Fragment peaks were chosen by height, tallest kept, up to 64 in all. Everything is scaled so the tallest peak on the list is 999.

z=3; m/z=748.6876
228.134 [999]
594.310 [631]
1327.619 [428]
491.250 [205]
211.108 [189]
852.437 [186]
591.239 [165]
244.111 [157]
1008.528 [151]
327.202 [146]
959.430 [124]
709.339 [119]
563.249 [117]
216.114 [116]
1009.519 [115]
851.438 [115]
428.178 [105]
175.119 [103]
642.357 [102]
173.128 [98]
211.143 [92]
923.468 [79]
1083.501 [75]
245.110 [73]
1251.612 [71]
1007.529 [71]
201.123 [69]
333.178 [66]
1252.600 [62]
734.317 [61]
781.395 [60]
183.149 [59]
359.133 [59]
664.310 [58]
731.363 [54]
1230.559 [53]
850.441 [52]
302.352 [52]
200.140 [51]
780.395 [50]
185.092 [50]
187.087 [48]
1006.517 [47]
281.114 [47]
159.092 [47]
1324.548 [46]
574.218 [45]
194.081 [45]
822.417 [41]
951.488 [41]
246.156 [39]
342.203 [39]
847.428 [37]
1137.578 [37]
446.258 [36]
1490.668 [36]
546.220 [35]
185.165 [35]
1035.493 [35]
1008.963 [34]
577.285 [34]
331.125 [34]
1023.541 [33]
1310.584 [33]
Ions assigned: y1 +R (175.119), y2 +A (246.156), y5 +PNH (594.310), y6 +D (709.339), y7 +I (822.417), y8 +T (923.468), y9 +C(+57.02) (1083.501), y10 +F (1230.559), y11 +P (1327.619), y11++ (664.310), y16++ (959.430), y17++ +V (1008.963), b2 +VQ (228.134), b3 +V (327.202), y5-NH3 (577.285), y11-NH3 (1310.584), b2-NH3 (211.108), a2 (200.140), internal PS (185.092), internal SEN (331.125), internal PSEN (428.178), internal PSENY (591.239), internal PFC(+57.02)TID (734.317)
First choice: VQVPSENYPFC(+57.02)TIDPNHAR
Confidence in the match: 0.99
Theoretical neutral mass: 2243.0430 Da
Mass error: -0.9 ppm
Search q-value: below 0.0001
Measured neutral mass: 2243.041 Da
Stretches of unproven order: V1-Q2, P4-Y8, P15-H17

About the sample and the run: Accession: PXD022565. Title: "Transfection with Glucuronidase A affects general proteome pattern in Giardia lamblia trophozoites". The sample was obtained from Giardia duodenalis assemblage B. The sample: strain: WBC6; material: trophozoites; genotype: wild type (untransfected); medium: modified TYI-S-33. Protease for the digest: trypsin. The instrument was Q Exactive HF, and the fragmentation method was HCD.